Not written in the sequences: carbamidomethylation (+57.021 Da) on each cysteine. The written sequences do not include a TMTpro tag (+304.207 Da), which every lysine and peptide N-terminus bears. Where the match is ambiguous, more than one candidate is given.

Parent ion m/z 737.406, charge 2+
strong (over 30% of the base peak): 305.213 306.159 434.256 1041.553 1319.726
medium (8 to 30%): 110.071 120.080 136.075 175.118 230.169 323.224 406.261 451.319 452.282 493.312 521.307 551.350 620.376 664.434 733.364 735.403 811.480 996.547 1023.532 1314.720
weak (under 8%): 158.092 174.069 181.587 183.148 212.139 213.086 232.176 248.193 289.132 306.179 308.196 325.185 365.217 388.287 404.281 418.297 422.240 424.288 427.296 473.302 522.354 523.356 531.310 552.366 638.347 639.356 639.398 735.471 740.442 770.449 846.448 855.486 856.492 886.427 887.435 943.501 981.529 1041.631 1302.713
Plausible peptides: {"EPPLGGVVDMR": "confident, 99%"}
Modified residues: only the fixed ones
Calculated mass: 1472.7982 Da
Share of listed intensity explained: 36%
Backbone bonds with an ion: 7 of 10
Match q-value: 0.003
Source protein: SHC-transforming protein 1 (Shc1, P98083)
Position in protein: 357-367
Taxon: Mus musculus
Ions assigned: 306.159 = y(2), 434.256 = b(1), 305.213 = cleaved tag, 175.118 = y(1), 406.261 = a(1), 1023.532 = y(10)-NH3, 521.307 = int(PPLGGV), 733.364 = y(7), 943.501 = y(9), 289.132 = y(2)-NH3, 158.092 = y(1)-NH3, 365.217 = int(PPLG), 422.240 = int(PPLGG), 531.310 = b(2), 325.185 = int(PLGG), 308.196 = int(PPL), 846.448 = y(8), 855.486 = b(6)
Another precursor seems to contribute: FVIATSTK [z=2] - 451.319 = y(1), 551.350 = b(2), 552.366 = y(2), 639.398 = y(3), 664.434 = b(3), 735.471 = b(4), 740.442 = y(4), 811.480 = y(5)

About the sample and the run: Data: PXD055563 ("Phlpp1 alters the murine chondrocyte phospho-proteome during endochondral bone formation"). The sample originates from Mus musculus. Sample details: material: chondrocytes; extract: total protein (unenriched); fraction: 11. For digestion, trypsin was used. For these measurements the instrument was Orbitrap Fusion Lumos.